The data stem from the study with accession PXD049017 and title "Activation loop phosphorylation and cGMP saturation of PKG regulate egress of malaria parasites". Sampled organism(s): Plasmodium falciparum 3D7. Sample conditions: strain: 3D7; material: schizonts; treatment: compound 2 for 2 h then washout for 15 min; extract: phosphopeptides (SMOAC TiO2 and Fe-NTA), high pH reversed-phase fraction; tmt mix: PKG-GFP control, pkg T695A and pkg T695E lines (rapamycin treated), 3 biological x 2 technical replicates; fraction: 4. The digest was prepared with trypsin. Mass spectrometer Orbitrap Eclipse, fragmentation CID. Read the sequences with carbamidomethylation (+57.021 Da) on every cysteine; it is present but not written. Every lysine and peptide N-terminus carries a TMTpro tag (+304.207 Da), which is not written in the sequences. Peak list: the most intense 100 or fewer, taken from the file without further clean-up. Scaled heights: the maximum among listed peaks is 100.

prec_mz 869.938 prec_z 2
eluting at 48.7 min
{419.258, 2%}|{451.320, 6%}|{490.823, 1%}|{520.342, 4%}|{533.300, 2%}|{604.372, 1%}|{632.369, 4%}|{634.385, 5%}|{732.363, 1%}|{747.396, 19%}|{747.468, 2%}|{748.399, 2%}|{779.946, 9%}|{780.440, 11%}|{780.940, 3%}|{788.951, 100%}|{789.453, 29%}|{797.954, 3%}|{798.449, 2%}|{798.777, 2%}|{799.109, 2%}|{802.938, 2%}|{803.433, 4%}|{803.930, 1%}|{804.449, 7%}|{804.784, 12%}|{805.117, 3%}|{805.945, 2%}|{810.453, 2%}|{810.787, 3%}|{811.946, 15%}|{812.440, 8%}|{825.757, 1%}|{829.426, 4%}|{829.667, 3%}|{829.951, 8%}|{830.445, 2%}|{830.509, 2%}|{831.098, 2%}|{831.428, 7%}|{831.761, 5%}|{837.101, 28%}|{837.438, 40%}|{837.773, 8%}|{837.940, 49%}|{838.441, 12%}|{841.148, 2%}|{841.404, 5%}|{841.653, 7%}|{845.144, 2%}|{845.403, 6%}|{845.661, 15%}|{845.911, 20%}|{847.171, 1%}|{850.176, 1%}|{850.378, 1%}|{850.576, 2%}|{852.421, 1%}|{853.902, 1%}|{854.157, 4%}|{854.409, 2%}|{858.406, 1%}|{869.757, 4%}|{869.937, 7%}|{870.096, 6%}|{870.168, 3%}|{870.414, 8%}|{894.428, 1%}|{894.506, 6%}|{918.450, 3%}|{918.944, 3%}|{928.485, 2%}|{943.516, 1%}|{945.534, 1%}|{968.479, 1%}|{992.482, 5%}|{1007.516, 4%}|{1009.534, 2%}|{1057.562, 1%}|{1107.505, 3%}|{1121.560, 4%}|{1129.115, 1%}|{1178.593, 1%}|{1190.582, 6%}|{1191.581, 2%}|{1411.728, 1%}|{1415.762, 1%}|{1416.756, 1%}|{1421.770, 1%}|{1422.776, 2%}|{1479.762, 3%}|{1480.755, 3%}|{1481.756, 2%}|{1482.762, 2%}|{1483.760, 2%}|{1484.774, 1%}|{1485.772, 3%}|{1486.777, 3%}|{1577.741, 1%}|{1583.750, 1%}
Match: NNVDM(+15.99)INS(+79.97)K, 90%
Modifications: oxidation on M5 and phosphorylation on S8 | Theoretical neutral mass: 1737.8618 Da | Bonds covered: 8 of 8 | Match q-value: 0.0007
Interpreted peaks: 837.94 -> parent-CH4SO^2+, 747.40 -> b4, 838.44 -> parent-CH4SO^2+ iso1, 869.94 -> parent^2+, 451.32 -> y1, 1190.58 -> b8-H3PO4, 894.51 -> y5-H3PO4, 992.48 -> y5, 634.39 -> y3-H3PO4, 632.37 -> b3, 1007.52 -> b6, 1121.56 -> b7, 520.34 -> y2-H3PO4, 1107.51 -> y6, 419.26 -> b1, 748.40 -> b4 iso1, 533.30 -> b2, 747.47 -> y4-H3PO4, 1009.53 -> y6-H3PO4, 1191.58 -> b8-H3PO4 iso1, 928.49 -> y5-CH4SO, 732.36 -> y3, 894.43 -> b5, 604.37 -> a3, 1057.56 -> b7-CH4SO, 943.52 -> b6-CH4SO